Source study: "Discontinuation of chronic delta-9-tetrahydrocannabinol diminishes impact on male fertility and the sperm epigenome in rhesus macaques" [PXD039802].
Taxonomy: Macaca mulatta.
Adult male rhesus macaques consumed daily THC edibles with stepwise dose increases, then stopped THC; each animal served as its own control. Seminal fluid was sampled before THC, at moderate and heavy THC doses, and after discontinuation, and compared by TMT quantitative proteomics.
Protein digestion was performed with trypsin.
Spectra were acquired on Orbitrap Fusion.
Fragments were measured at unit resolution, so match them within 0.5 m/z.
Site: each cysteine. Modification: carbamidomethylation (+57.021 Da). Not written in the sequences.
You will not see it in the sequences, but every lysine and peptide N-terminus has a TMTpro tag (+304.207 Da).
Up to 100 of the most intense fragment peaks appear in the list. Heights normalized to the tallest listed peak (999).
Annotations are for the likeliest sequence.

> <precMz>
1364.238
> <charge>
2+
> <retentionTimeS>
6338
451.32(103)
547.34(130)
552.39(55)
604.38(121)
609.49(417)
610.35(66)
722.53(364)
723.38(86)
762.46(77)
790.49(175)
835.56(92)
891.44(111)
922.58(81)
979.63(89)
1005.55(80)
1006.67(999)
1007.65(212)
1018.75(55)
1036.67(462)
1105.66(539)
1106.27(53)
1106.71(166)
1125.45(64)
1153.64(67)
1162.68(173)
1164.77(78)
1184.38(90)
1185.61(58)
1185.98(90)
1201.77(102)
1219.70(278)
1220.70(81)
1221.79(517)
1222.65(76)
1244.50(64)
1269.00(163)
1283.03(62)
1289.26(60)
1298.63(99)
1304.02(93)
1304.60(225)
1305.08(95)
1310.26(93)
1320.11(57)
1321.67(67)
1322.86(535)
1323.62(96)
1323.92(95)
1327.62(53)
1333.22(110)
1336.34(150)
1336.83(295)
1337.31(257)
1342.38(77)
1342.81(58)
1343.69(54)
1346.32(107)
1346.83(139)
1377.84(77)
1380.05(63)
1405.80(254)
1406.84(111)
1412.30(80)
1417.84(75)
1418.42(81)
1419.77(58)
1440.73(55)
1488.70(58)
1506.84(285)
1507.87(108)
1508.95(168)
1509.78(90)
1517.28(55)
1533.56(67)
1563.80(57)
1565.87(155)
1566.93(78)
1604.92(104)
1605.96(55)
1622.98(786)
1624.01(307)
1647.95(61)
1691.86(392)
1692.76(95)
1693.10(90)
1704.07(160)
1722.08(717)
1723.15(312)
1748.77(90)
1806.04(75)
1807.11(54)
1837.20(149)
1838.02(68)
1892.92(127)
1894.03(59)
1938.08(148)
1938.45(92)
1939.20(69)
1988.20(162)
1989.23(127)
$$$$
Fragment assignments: 451.32 y1, 547.34 b2, 552.39 y2, 604.38 b3, 609.49 y3, 610.35 y3 isotope, 722.53 y4, 723.38 y4 isotope, 762.46 a4, 790.49 b4, 835.56 y5, 891.44 b5, 922.58 y6, 979.63 y7, 1006.67 b6, 1007.65 b6 isotope, 1018.75 y8-H2O, 1036.67 y8, 1105.66 b7, 1162.68 b8, 1164.77 y9, 1201.77 b9-H2O, 1219.70 b9, 1220.70 b9 isotope, 1221.79 y10, 1222.65 y10 isotope, 1322.86 y11, 1377.84 a10, 1405.80 b10, 1406.84 b10 isotope, 1488.70 b11-H2O, 1506.84 b11, 1507.87 b11 isotope, 1508.95 y12, 1509.78 y12 isotope, 1563.80 b12, 1565.87 y13, 1566.93 y13 isotope, 1604.92 y14-H2O, 1622.98 y14, 1624.01 y14 isotope, 1691.86 b13, 1692.76 b13 isotope, 1704.07 y15-H2O, 1722.08 y15, 1723.15 y15 isotope, 1806.04 b15, 1807.11 b15 isotope, 1837.20 y16, 1838.02 y16 isotope, 1892.92 b16, 1894.03 b16 isotope, 1938.08 y17
Proposed peptide: EIGWTDVGGWTGQGGSILGTK
Confidence: secure, 99%
Lower-ranked matches: none found
Modified residues: only the fixed ones | Matched intensity: 71% | Cleavages seen: 19 of 20 | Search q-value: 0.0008 | Measured neutral mass: 2726.461 Da | Residues whose order the peaks leave open: E1-I2